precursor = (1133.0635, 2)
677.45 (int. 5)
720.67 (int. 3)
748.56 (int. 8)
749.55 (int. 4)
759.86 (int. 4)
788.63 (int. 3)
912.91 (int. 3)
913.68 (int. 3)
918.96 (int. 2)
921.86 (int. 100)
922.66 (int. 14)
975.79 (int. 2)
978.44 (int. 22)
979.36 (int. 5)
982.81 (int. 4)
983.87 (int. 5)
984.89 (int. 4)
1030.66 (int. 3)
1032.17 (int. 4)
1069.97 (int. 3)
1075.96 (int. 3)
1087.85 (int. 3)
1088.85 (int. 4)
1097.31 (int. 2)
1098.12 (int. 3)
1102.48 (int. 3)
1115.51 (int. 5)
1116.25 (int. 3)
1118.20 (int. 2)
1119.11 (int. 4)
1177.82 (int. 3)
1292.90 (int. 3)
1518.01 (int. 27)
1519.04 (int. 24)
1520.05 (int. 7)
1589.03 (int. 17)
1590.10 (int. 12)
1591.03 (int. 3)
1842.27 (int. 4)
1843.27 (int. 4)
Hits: {"FYLPGVAPQDFNQGDELQVK": 0.90}
PTMs: none
Chemical formula: C104H153N25O32
Precursor mass error: +0.5 ppm
Bonds covered: 8 of 19
Measured neutral mass: 2264.112 Da
Peptide ends: one end was not made by the enzyme
Order not shown by the fragments: F1-Y2, P4-V6, P8-Q9, N12-Q13, G14-K20
Assignments: 677.45: b6 | 720.67: a7 | 748.56: b7 | 749.55: b7 isotope | 759.86: y13^2 | 788.63: y7 | 921.86: y17^2 | 978.44: y18^2 | 1030.66: y9 | 1088.85: b10 | 1177.82: y10 | 1292.90: y11 | 1518.01: y13 | 1519.04: y13 isotope | 1589.03: y14 | 1590.10: y14 isotope | 1842.27: y17 | 1843.27: y17 isotope

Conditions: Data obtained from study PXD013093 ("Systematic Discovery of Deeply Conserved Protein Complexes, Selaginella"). Sample species: Selaginella moellendorffii. The sample: run type: fraction series; material: green tissue; extract: native protein extract, size exclusion chromatography; fraction: SEC fraction 05. Protease for the digest: trypsin. MS instrument: Orbitrap Fusion Lumos. Fragments were measured at unit resolution, so match them within 0.5 m/z.